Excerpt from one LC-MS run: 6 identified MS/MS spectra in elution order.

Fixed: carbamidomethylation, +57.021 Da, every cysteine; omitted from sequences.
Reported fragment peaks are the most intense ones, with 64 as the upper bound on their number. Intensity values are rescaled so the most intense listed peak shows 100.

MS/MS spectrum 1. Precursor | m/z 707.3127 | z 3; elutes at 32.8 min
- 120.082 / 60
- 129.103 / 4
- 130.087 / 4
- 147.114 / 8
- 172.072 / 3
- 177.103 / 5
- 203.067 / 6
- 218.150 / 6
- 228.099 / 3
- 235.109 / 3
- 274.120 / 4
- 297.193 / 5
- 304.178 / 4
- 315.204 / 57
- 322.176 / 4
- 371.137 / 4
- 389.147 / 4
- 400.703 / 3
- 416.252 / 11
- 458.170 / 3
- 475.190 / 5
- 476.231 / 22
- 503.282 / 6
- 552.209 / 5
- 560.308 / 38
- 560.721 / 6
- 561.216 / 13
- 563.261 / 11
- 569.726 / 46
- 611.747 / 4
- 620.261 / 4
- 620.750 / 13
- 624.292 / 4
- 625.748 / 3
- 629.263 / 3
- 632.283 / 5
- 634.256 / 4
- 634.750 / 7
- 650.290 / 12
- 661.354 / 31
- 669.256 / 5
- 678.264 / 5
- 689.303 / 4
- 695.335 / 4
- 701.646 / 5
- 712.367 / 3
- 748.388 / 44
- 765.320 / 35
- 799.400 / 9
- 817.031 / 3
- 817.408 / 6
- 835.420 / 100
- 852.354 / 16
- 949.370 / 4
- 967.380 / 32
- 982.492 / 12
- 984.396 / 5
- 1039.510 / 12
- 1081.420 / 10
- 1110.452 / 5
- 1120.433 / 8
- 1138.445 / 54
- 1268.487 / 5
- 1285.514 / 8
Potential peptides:
  RFGDSSDSDNGFSSTGSTPAK	very strong
Fragment ions: 835.420 y9 | 120.082 imm(F) | 315.204 y3 | 1138.445 b11 | 569.726 b11^2 | 748.388 y8 | 560.308 y6 | 765.320 b7 | 967.380 b9 | 661.354 y7 | 476.231 b4 | 852.354 b8 | 561.216 b11-17^2 | 1039.510 y11 | 982.492 y10 | 650.290 b6 | 563.261 b5 | 416.252 y4 | 1081.420 b10 | 1120.433 b11-18 | 147.114 y1 | 1285.514 b12 | 634.750 b12-17^2 | 218.150 y2 | 560.721 b11-18^2 | 817.408 y9-18 | 203.067 internal DS | 503.282 y5 | 1110.452 a11 | 1268.487 b12-17 | 475.190 b9-18^2 | 701.646 precursor-17^3 | 678.264 b13-17^2 | 297.193 y3-18 | 632.283 b6-18 | 130.087 y1-17 | 949.370 b9-18 | 129.103 y1-18 | 322.176 y7-18^2 | 304.178 b2 | 634.256 b12-18^2 | 235.109 internal FS | 172.072 internal NG

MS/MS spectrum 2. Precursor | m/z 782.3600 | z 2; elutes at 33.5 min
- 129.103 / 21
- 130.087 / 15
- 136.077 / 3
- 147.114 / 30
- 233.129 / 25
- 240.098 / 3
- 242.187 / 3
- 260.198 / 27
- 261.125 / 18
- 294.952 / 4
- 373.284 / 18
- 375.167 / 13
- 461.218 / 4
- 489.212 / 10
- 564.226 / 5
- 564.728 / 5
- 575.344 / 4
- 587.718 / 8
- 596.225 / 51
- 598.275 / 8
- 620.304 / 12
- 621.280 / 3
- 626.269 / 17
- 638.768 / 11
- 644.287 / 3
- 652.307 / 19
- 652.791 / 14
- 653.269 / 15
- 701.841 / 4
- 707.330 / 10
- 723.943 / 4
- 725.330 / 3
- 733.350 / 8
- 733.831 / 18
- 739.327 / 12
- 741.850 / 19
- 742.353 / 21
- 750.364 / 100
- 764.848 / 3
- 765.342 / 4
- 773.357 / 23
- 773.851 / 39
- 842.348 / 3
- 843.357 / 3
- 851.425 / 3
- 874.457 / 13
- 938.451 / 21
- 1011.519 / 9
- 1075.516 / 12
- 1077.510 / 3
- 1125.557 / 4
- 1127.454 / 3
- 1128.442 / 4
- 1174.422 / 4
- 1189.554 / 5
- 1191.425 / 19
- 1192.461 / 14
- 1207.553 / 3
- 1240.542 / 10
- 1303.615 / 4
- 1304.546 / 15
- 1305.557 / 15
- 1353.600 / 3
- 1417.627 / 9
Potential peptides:
  PYNNHSEM(+15.99)SDLLK	very strong
Fragment ions: 750.364 precursor-64^2 | 596.225 b10^2 | 773.851 precursor-17^2 | 147.114 y1 | 260.198 y2 | 233.129 a2 | 773.357 precursor-18^2 | 129.103 y1-18 | 938.451 y8 | 652.307 y11^2 | 1191.425 b10 | 261.125 b2 | 373.284 y3 | 733.831 y12^2 | 626.269 b5 | 130.087 y1-17 | 1305.557 b11 M+1 | 1304.546 b11 | 375.167 b3 | 874.457 y8-64 | 1075.516 y9 | 620.304 y11-64^2 | 489.212 b4 | 1417.627 b12 | 1011.519 y9-64 | 587.718 b10-17^2 | 598.275 a5 | 1189.554 y10 | 1303.615 y11 | 1174.422 b10-17 | 1125.557 y10-64 | 575.344 y5 | 461.218 y8-17^2 | 701.841 y12-64^2 | 242.187 y2-18 | 843.357 b7 M+1 | 851.425 y7 | 136.077 imm(Y) | 725.330 y12-17^2 | 842.348 b7

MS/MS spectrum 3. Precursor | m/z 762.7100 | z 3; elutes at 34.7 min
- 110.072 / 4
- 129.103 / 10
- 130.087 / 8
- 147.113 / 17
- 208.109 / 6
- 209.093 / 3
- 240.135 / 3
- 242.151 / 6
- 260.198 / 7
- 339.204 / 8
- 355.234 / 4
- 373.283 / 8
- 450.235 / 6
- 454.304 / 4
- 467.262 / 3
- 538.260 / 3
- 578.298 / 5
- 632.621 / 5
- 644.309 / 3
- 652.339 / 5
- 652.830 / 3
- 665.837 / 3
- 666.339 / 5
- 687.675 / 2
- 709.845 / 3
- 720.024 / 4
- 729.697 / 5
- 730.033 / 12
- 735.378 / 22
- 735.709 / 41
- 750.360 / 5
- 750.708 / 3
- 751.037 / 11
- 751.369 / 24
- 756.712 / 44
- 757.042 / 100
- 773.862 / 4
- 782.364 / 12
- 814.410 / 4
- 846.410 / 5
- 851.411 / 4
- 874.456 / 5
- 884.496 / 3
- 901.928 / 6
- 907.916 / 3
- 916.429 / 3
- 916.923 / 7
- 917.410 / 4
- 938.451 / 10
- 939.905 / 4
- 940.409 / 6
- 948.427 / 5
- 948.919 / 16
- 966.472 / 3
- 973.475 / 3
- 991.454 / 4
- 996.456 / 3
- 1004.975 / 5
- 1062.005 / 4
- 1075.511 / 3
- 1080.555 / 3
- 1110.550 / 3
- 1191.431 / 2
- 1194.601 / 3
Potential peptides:
  QPLQQKPYNNHSEM(+15.99)SDLLK	very strong
Fragment ions: 757.042 precursor-17^3 | 756.712 precursor-18^3 | 147.113 y1 | 948.919 b16-17^2 | 782.364 y13^2 | 938.451 y8 | 129.103 y1-18 | 373.283 y3 | 339.204 b3 | 130.087 y1-17 | 260.198 y2 | 208.109 b2-18 | 450.235 b4-17 | 901.928 y15-17^2 | 242.151 internal LQ | 948.427 b16-18^2 | 874.456 y8-64 | 1004.975 b17-18^2 | 846.410 y14^2 | 578.298 b5-17 | 750.360 y13-64^2 | 1062.005 b18-17^2 | 720.024 y18^3 | 814.410 y14-64^2 | 110.072 imm(H) | 467.262 b4 | 209.093 b2-17 | 709.845 b12-17^2 | 538.260 y9^2 | 665.837 b11-18^2 | 1075.511 y9 | 1080.555 b9-17 | 1194.601 b10-17 | 687.675 y17^3

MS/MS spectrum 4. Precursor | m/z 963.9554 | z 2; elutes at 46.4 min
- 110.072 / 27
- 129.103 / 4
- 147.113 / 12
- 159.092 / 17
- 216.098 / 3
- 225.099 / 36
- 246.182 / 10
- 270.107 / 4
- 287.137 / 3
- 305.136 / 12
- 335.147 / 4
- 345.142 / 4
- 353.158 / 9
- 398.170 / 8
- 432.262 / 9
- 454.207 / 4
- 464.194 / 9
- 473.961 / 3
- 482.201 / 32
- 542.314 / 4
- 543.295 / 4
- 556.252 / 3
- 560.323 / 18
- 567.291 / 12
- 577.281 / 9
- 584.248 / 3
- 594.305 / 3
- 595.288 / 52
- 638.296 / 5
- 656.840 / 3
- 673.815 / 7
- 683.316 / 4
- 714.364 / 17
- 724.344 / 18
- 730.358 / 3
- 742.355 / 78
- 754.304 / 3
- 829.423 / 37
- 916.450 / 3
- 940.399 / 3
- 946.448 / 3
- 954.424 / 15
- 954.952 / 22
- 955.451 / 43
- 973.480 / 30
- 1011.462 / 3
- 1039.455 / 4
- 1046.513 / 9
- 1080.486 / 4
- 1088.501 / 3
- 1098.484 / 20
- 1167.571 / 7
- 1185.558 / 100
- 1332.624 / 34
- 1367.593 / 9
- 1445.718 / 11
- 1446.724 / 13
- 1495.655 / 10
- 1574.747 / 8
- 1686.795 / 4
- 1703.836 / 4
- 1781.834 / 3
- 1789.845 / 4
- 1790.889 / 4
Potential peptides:
  HSQQ(+0.98)LFPDGSPGDQWVK	very strong
Fragment ions: 1185.558 y11 | 742.355 b6 | 595.288 b5 | 955.451 precursor-17^2 | 829.423 y7 | 225.099 b2 | 1332.624 y12 | 482.201 b4 | 973.480 y9 | 110.072 imm(H) | 954.952 precursor-18^2 | 1098.484 b10 | 724.344 b6-18 | 560.323 y4 | 159.092 imm(W) | 714.364 y6-18 | 954.424 b8 | 1446.724 y13 M+1 | 567.291 a5 | 147.113 y1 | 1445.718 y13 | 246.182 y2 | 1495.655 b14 | 464.194 b4-18 | 1367.593 b13 | 432.262 y3 | 353.158 b3 | 577.281 b5-18 | 1574.747 y14 | 398.170 internal PGDQ | 335.147 b3-18 | 1080.486 b10-18 | 454.207 a4 | 543.295 y4-17 | 345.142 internal SQQ(+0.98) | 683.316 internal PGDQWV | 129.103 y1-18 | 1789.845 y16 | 542.314 y4-18 | 270.107 internal PDG | 584.248 internal PGDQW | 1088.501 y10 | 916.450 y8 | 1011.462 b9 | 216.098 internal SQ

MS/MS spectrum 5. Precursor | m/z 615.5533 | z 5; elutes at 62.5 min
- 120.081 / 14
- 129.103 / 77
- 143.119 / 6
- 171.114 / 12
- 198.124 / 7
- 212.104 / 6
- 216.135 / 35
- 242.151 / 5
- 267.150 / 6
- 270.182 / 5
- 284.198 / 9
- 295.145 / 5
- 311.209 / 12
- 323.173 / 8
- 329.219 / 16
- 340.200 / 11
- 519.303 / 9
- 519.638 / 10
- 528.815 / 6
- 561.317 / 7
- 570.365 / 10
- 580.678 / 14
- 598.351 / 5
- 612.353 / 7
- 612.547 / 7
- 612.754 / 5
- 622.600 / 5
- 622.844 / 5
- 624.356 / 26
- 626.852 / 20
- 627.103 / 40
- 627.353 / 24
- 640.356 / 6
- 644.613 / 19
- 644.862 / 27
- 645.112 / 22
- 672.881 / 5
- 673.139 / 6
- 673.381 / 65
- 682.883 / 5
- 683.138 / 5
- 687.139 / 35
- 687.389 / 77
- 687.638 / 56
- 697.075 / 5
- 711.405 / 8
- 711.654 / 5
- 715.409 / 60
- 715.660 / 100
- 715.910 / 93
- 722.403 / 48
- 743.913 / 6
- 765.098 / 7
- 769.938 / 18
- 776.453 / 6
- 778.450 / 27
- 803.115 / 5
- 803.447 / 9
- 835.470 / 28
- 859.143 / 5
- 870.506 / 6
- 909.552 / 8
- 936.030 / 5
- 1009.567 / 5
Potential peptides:
  SKLGLAPNKFFMAIPFIRPLRDWLSR	strong
Fragment ions: 673.381 y16^3 | 722.403 y17^3 | 216.135 b2 | 835.470 y20^3 | 778.450 y12^2 | 624.356 y15^3 | 769.938 y12-17^2 | 329.219 b3 | 120.081 imm(F) | 580.678 y14^3 | 311.209 b3-18 | 340.200 internal PNK | 519.638 y12^3 M+1 | 570.365 b6 | 284.198 internal LGL | 519.303 y12^3 | 803.447 y19^3 M+1 | 909.552 b9 | 765.098 y18^3 | 198.124 b2-18 | 561.317 y4 | 528.815 b10^2 | 870.506 y14^2 | 936.030 y15^2 | 1009.567 y16^2 | 859.143 y21^3 | 242.151 internal GLA | 803.115 y19^3

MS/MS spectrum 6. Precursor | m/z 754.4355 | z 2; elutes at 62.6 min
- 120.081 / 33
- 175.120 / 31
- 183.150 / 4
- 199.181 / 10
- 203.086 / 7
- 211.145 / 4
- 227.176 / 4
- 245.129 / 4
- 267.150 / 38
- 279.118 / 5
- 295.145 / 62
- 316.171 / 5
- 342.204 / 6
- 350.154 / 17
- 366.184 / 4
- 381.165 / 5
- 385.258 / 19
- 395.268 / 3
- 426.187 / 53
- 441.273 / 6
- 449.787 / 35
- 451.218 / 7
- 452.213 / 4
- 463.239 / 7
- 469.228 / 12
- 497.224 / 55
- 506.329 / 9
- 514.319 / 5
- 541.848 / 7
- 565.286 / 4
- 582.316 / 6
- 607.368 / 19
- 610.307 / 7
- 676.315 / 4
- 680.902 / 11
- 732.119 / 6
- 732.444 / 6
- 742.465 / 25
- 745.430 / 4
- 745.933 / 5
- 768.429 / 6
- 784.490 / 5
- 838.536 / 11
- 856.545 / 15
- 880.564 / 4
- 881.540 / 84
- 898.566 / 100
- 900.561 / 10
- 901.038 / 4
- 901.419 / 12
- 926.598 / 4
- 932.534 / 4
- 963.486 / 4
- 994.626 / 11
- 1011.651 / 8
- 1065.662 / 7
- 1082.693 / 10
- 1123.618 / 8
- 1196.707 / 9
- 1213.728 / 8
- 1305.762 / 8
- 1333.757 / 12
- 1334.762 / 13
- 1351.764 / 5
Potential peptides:
  FFMAIPFIRPLR	very strong
Fragment ions: 898.566 y7 | 881.540 y7-17 | 295.145 b2 | 497.224 b4 | 426.187 b3 | 267.150 a2 | 449.787 y7^2 | 120.081 imm(F) | 175.120 y1 | 607.368 y10^2 | 385.258 y3 | 350.154 internal FMA | 1334.762 b11 M+1 | 469.228 a4 | 1333.757 b11 | 994.626 y8-17 | 680.902 y11^2 | 1082.693 y9 | 1196.707 y10-17 | 506.329 y8^2 | 1123.618 b9 | 1011.651 y8 | 1305.762 a11 | 1213.728 y10 | 1065.662 y9-17 | 610.307 b5 | 541.848 y9^2 | 203.086 internal MA | 463.239 internal FMAI | 441.273 y7-17^2 | 582.316 a5 | 514.319 internal PFIR | 316.171 internal MAI | 745.933 precursor-18^2 M+1 | 784.490 y6-17 | 279.118 internal FM | 211.145 internal IP | 245.129 internal PF | 745.430 precursor-18^2 | 183.150 internal IP-28

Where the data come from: Organism(s): Homo sapiens. The proteins underwent trypsin digestion. Fragmentation technique: HCD.